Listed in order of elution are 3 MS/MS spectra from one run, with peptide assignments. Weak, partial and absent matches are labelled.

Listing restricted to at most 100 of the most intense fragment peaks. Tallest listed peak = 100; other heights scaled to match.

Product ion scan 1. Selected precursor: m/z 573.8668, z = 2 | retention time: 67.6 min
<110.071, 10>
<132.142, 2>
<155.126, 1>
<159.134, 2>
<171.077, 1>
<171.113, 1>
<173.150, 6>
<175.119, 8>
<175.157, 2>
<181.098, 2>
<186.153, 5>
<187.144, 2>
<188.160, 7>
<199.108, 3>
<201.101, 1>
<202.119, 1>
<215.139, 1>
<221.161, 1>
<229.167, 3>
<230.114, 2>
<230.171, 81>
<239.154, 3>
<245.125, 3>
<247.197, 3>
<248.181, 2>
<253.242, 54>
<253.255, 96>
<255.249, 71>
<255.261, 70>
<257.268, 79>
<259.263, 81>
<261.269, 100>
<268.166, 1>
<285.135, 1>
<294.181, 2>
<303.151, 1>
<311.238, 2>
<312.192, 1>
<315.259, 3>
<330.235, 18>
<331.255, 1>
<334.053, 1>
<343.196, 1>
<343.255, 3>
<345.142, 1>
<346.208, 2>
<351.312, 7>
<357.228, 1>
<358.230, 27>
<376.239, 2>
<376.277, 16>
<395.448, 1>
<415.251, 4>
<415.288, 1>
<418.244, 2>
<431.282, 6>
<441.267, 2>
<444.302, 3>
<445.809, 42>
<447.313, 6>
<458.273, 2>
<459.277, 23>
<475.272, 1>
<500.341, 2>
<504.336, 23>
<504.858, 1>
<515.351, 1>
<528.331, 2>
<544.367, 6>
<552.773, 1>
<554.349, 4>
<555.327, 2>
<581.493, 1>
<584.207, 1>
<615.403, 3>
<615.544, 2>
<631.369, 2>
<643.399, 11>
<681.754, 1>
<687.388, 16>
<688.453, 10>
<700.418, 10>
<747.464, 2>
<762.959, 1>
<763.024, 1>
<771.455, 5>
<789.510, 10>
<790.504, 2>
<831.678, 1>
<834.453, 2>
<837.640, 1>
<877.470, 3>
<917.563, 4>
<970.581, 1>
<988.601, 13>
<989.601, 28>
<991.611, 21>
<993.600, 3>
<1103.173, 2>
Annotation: {"y1": 376.277, "y2": 447.313, "y3": 504.336, "y5": 688.453, "y6": 789.510, "b1": 358.230, "b2": 459.277, "b4": 643.399, "b5": 700.418, "b6": 771.455, "b2-H2O": 441.267, "b3-H2O": 554.349, "a1": 330.235, "a2": 431.282, "a3": 544.367, "a4": 615.403, "tag ion": 230.171}
Best match: [TMT6plex]-QTLAGAK[TMT6plex], very weak

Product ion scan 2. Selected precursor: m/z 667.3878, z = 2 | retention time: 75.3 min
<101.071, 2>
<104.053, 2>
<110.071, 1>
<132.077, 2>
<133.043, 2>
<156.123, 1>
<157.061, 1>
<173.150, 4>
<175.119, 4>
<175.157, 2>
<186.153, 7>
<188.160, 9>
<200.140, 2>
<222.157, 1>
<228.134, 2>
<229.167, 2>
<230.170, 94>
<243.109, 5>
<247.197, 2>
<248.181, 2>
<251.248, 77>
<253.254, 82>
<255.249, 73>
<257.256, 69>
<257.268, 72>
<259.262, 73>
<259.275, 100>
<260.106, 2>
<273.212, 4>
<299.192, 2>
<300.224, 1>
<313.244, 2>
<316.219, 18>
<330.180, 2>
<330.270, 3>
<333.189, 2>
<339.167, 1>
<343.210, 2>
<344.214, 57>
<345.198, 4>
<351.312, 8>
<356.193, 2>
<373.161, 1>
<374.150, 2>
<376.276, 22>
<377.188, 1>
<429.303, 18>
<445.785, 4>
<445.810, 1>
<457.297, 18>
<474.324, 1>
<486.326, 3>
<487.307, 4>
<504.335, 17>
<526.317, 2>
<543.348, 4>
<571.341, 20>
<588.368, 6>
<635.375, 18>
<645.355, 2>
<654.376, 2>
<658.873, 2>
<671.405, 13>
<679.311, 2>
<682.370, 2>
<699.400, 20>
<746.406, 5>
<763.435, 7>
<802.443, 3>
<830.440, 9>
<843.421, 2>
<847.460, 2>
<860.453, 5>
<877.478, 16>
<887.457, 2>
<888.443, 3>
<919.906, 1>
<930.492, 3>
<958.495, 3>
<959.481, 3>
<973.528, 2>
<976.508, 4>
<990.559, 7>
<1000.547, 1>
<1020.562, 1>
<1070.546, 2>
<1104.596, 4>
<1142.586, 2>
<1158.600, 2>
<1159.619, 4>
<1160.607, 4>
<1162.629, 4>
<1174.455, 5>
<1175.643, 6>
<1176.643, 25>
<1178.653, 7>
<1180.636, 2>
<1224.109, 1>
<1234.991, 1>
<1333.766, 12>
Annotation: {"y1": 376.276, "y2": 504.335, "y3": 635.375, "y4": 763.435, "y5": 877.478, "y6": 990.559, "b1": 344.214, "b2": 457.297, "b3": 571.341, "b4": 699.400, "b5": 830.440, "b6": 958.495, "y2-H2O": 486.326, "y2-NH3": 487.307, "y4-NH3": 746.406, "y5-NH3": 860.453, "y6-NH3": 973.528, "b4-NH3": 682.370, "a1": 316.219, "a2": 429.303, "a3": 543.348, "a4": 671.405, "a5": 802.443, "prec-NH3++": 658.873, "prec": 1333.766, "INQ internal": 356.193, "NQM internal": 374.150, "imm(Q)": 101.071, "imm(M)": 104.053, "tag ion": 230.170}
Best match: [TMT6plex]-NINQMQK[TMT6plex], strong

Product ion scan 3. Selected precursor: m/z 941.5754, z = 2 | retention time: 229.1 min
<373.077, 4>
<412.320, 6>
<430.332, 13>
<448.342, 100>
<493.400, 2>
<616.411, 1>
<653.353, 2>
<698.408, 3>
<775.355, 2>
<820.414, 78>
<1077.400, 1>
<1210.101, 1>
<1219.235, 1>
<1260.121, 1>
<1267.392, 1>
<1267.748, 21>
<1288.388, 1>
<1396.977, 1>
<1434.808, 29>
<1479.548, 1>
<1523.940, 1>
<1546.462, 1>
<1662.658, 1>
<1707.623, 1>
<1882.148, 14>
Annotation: no assignments
Best match: not identified

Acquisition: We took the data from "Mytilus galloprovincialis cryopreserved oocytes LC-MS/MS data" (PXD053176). Sample organism: Mytilus galloprovincialis. Recorded for this sample: material: oocytes; multiplexed conditions: seawater control, DMSO 1.5 M, ethylene glycol 1.5 M, each cryoprotectant with flash freezing or monitored slow freezing; fraction: 6. Protease for the digest: trypsin. Spectra from LTQ Orbitrap Elite.